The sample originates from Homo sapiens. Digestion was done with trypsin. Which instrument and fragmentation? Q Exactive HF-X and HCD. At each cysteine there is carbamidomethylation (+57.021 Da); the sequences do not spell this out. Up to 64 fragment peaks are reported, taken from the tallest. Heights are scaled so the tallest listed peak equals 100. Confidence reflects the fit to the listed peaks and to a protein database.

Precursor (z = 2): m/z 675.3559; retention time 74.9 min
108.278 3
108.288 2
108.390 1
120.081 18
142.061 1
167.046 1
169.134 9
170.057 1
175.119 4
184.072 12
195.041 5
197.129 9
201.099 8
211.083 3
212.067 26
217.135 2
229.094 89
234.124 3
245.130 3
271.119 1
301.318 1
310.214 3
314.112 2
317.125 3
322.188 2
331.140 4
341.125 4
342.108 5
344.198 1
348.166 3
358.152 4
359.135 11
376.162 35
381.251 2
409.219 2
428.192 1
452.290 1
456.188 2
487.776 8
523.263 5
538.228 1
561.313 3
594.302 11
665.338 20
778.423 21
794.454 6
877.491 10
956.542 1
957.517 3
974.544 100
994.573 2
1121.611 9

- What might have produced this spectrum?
  NNFPVLAANSFR (prob. 99%)

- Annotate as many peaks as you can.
  974.544 -> y9; 229.094 -> b2; 376.162 -> b3; 212.067 -> b2-NH3; 778.423 -> y7; 665.338 -> y6; 120.081 -> imm F; 594.302 -> y5; 359.135 -> b3-NH3; 877.491 -> y8; 197.129 -> int(PV); 1121.611 -> y10; 169.134 -> int(PV-CO); 201.099 -> a2; 487.776 -> y9++; 523.263 -> y4; 175.119 -> y1; 358.152 -> b3-H2O; 310.214 -> int(PVL); 561.313 -> y10++; 957.517 -> y9-NH3; 211.083 -> b2-H2O; 245.130 -> int(FP); 348.166 -> a3; 456.188 -> b4-NH3; 217.135 -> int(FP-CO); 322.188 -> y2; 381.251 -> int(PVLA); 409.219 -> y3; 344.198 -> int(FPV); 956.542 -> y9-H2O; 452.290 -> int(PVLAA)

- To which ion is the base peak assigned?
  Peak at m/z 974.544, assigned y9: the last 9 residues (PVLAANSFR), charge 1+.